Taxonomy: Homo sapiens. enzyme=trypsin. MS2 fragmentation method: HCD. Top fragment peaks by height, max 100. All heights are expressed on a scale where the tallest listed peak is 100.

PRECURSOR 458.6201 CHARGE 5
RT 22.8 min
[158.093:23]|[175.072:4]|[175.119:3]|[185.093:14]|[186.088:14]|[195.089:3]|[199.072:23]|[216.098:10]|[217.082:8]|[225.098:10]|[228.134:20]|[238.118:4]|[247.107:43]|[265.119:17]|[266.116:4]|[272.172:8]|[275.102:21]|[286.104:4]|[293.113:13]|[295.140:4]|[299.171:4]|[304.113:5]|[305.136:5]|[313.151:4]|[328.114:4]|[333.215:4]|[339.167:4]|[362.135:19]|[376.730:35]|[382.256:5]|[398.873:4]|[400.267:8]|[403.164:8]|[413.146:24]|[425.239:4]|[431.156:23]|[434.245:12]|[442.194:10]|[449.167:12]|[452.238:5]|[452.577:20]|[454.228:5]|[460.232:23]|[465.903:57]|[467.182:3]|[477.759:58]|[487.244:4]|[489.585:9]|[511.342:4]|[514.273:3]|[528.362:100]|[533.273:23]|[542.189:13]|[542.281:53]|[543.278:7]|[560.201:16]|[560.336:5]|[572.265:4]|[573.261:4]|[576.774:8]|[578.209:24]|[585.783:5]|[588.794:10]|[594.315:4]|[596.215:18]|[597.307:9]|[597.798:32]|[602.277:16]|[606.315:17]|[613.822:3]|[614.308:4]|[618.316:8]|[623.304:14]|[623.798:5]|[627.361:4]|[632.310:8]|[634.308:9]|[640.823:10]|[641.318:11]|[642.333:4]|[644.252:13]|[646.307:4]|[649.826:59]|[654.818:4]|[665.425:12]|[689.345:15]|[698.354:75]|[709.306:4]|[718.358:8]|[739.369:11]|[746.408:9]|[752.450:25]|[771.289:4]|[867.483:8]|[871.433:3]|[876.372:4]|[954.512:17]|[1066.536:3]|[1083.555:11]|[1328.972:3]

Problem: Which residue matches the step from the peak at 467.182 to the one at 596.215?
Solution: gap=129.033; residue=glutamate (E); residue mass=129.043

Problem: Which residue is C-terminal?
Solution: K (lysine).

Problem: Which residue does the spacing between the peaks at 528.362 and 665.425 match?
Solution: The spacing of 137.063 matches histidine (H), whose residue mass is 137.059.

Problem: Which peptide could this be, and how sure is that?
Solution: EYSSELNAPSQESDSHPRKK, probability 99%

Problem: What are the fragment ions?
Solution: 158.093: int(NA-CO), 175.072: int(SS), 185.093: int(PS), 186.088: int(NA), 199.072: int(SE-H2O), 216.098: int(SQ), 217.082: int(SE), 225.098: int(SH), 228.134: int(LN), 265.119: a2, 275.102: b2-H2O, 286.104: int(SSE-H2O), 293.113: b2, 295.140: int(PSQ-H2O), 299.171: int(LNA), 304.113: int(SSE), 313.151: int(PSQ), 333.215: y5²⁺, 362.135: b3-H2O, 376.730: y6²⁺, 382.256: int(PRK), 425.239: y7-H2O²⁺, 434.245: y7²⁺, 442.194: int(PSQE), 449.167: b4-H2O, 465.903: y12³⁺, 467.182: b4, 477.759: y8²⁺, 489.585: y13³⁺, 511.342: y4-NH3, 528.362: y4, 533.273: y9-H2O²⁺, 542.281: y9²⁺, 578.209: b5-H2O, 596.215: b5, 597.307: y10-H2O²⁺, 597.798: y10-NH3²⁺, 606.315: y10²⁺, 640.823: y11-H2O²⁺, 641.318: y11-NH3²⁺, 644.252: int(PSQESD), 649.826: y11²⁺, 665.425: y5, 689.345: y12-H2O²⁺, 698.354: y12²⁺, 709.306: b6, 752.450: y6, 867.483: y7, 876.372: b8-H2O, 954.512: y8, 1066.536: y9-NH3, 1083.555: y9

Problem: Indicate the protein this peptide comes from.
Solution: RNA-binding protein 25 (RBM25, P49756), residues 217 to 236.